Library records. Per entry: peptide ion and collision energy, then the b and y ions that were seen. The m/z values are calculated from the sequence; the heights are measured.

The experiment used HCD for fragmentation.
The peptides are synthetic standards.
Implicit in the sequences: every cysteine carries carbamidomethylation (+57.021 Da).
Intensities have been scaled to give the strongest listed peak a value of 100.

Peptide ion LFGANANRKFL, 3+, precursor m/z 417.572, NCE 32
132.102   10 <y1>
261.160   9 <b2>
279.170   37 <y2>
374.727   15 <y6++>
407.265   4 <y3>
431.748   43 <y7++>
467.267   21 <y8++>
486.772   6 <b9++>
495.778   100 <y9++>
563.366   10 <y4>
569.312   41 <y10++>
677.409   52 <y5>
748.446   70 <y6>
862.489   84 <y7>
933.526   24 <y8>
972.537   4 <b9>
990.548   34 <y9>

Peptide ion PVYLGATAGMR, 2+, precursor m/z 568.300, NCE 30
175.119   7 <y1>
197.128   63 <b2>
360.192   44 <b3>
363.181   2 <y3>
434.218   4 <y4>
470.239   2 <y9++>
473.276   8 <b4>
535.266   10 <y5>
601.334   2 <b6>
606.303   9 <y6>
663.324   80 <y7>
776.408   43 <y8>
939.472   100 <y9>
1038.540   14 <y10>

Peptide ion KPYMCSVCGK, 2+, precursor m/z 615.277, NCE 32
147.113   19 <y1>
204.134   33 <y2>
226.155   23 <b2>
364.165   59 <y3>
389.218   9 <b3>
463.233   11 <y4>
502.704   2 <y8++>
520.259   9 <b4>
550.265   17 <y5>
551.230   68 <y9++>
680.289   4 <b5>
710.296   36 <y6>
767.321   6 <b6>
841.336   54 <y7>
866.390   19 <b7>
1004.400   54 <y8>
1026.421   7 <b8>
1083.442   9 <b9>
1101.453   100 <y9>

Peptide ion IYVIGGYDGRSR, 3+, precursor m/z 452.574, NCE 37
175.119   11 <y1>
238.140   58 <y4++>
262.151   8 <y2>
277.155   48 <b2>
295.654   3 <y5++>
376.223   5 <b3>
377.186   4 <y6++>
405.696   10 <y7++>
434.207   75 <y8++>
475.274   18 <y4>
490.749   100 <y9++>
540.283   78 <y10++>
590.300   2 <y5>
621.815   26 <y11++>
810.385   2 <y7>
867.407   9 <y8>
938.462   1 <b9>
980.491   2 <y9>

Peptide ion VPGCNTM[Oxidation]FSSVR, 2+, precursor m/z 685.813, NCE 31
175.119   7 <y1>
197.128   6 <b2>
254.150   2 <b3>
361.219   3 <y3>
414.181   1 <b4>
448.251   6 <y4>
559.242   3 <y9++>
595.320   7 <y5>
636.279   100 <y11++>
742.355   5 <y6>
843.403   6 <y7>
957.446   8 <y8>
1117.476   5 <y9>
1174.498   19 <y10>
1271.551   3 <y11>

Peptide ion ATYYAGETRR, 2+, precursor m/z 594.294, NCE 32
173.092   31 <b2>
175.119   89 <y1>
309.670   7 <y5++>
331.220   3 <y2>
336.155   32 <b3>
345.188   15 <y6++>
426.720   42 <y7++>
432.268   38 <y3>
499.219   14 <b4>
508.251   100 <y8++>
558.775   54 <y9++>
561.310   5 <y4>
570.256   6 <b5>
618.332   42 <y5>
627.277   2 <b6>
689.369   50 <y6>
756.320   3 <b7>
852.432   32 <y7>
1013.469   26 <b9>
1015.496   13 <y8>
1116.543   1 <y9>

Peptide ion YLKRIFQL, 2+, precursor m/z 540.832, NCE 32
132.102   9 <y1>
260.160   7 <y2>
277.155   15 <b2>
402.758   14 <y6++>
407.229   3 <y3>
411.255   6 <b6++>
459.300   16 <y7++>
475.285   11 <b7++>
561.351   16 <b4>
674.435   18 <b5>
676.414   22 <y5>
804.509   100 <y6>
821.503   24 <b6>
917.593   26 <y7>
949.562   11 <b7>